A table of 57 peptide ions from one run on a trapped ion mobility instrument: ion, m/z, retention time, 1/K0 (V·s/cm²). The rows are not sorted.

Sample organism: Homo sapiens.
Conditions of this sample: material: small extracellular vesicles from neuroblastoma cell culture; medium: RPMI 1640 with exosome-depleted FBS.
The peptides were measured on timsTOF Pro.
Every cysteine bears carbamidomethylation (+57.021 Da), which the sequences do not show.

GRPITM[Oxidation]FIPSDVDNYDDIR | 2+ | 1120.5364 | 37.3 min | 1.250
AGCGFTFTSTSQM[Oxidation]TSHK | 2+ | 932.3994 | 18.3 min | 1.196
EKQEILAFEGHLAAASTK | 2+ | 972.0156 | 28.5 min | 1.166
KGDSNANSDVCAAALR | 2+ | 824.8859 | 13.9 min | 1.046
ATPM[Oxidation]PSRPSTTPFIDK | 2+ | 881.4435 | 20.7 min | 1.085
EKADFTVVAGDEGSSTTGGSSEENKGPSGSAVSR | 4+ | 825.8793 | 19.8 min | 1.004
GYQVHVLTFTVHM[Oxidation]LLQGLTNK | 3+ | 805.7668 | 50.0 min | 1.042
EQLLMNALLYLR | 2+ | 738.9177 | 54.9 min | 1.027
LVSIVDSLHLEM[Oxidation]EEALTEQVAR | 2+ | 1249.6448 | 47.0 min | 1.344
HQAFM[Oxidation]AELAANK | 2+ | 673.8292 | 15.3 min | 0.961
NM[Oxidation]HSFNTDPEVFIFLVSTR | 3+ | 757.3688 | 51.2 min | 0.991
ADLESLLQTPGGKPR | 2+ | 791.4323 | 32.3 min | 1.085
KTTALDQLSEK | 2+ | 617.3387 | 14.6 min | 0.945
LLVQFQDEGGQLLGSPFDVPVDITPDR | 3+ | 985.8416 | 57.2 min | 1.026
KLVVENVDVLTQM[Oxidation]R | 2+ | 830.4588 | 30.1 min | 1.074
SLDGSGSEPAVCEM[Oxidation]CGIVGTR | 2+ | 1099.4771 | 26.6 min | 1.166
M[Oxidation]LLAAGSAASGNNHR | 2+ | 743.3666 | 11.6 min | 1.058
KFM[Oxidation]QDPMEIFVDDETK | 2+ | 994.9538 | 38.2 min | 1.151
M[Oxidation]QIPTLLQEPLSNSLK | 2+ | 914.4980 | 43.3 min | 1.133
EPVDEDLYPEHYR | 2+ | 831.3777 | 20.1 min | 1.062
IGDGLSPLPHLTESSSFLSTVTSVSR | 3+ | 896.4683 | 48.8 min | 0.991
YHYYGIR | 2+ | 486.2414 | 14.5 min | 0.851
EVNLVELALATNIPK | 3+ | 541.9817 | 53.4 min | 0.881
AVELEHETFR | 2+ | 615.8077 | 18.5 min | 0.922
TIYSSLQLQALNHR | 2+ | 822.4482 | 31.4 min | 1.134
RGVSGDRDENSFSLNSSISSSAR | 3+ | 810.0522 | 20.8 min | 0.949
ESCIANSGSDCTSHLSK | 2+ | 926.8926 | 12.1 min | 1.137
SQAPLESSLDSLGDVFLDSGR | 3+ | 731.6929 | 54.7 min | 0.988
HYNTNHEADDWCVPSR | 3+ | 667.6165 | 16.5 min | 0.834
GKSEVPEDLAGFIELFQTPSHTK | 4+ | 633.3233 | 50.7 min | 0.860
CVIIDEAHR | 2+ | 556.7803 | 14.8 min | 0.879
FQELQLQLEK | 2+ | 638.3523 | 33.8 min | 0.963
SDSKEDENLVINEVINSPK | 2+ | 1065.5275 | 35.0 min | 1.209
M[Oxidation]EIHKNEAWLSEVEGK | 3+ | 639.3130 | 23.3 min | 0.875
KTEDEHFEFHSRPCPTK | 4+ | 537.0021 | 11.2 min | 0.833
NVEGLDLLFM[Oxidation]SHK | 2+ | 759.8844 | 39.3 min | 1.077
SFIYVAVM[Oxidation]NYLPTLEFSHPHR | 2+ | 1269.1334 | 49.6 min | 1.369
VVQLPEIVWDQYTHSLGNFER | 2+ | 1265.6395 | 52.8 min | 1.385
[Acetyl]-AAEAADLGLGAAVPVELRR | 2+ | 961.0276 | 46.2 min | 1.200
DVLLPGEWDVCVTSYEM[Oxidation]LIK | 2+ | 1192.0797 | 57.5 min | 1.269
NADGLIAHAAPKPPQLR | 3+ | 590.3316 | 24.3 min | 0.905
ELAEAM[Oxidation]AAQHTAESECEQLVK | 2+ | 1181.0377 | 28.4 min | 1.288
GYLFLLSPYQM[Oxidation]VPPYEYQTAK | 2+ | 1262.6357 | 51.7 min | 1.323
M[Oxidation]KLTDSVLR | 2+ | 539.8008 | 16.9 min | 0.869
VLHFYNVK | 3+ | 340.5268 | 20.2 min | 0.716
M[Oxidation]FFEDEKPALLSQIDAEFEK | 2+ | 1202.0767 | 47.8 min | 1.269
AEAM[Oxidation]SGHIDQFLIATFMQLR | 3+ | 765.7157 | 55.9 min | 1.028
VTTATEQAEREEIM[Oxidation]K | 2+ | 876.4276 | 13.3 min | 1.133
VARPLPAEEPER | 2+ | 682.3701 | 13.3 min | 0.971
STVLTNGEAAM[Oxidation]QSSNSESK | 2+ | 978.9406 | 17.0 min | 1.126
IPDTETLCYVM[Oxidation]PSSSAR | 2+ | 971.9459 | 30.5 min | 1.123
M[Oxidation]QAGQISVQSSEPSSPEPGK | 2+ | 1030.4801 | 19.0 min | 1.177
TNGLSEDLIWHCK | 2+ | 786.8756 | 30.7 min | 1.080
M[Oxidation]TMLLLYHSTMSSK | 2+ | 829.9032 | 30.1 min | 1.123
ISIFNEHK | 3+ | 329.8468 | 18.1 min | 0.685
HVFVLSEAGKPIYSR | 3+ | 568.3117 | 25.4 min | 0.898
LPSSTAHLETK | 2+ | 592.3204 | 12.1 min | 0.911